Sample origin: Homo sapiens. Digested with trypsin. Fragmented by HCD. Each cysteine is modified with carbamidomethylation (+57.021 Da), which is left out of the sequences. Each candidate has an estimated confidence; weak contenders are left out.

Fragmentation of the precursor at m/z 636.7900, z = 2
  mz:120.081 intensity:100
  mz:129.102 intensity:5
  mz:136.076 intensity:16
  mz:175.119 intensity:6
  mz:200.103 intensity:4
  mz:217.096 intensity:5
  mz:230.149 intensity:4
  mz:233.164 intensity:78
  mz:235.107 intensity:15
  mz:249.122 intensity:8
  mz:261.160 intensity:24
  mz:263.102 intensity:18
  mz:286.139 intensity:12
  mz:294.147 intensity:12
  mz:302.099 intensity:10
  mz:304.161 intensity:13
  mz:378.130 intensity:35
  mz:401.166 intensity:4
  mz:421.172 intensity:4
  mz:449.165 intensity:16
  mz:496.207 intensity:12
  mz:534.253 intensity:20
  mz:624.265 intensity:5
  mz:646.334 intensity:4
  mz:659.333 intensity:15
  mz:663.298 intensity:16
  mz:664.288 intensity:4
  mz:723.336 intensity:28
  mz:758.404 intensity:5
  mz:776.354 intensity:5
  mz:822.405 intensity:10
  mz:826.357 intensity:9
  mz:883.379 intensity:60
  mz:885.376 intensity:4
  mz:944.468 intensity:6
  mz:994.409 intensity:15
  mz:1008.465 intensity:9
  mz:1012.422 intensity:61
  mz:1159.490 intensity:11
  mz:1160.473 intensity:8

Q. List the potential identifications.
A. LFQ(deam)GYETEER (prob. 99%)

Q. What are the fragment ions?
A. Imm-F = 120.081; Imm-Y = 136.076; y1 = 175.119; a2 = 233.164; b2 = 261.160; y2 = 304.161; y4 = 534.253; y5 = 663.298; y6 = 826.357; y7 = 883.379; y8-H2O = 994.409; y8 = 1012.422; y9 = 1159.490

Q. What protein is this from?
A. Male-specific lethal 1 homolog (MSL1, Q68DK7), residues 282 to 291.

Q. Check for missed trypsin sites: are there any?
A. The peptide contains none.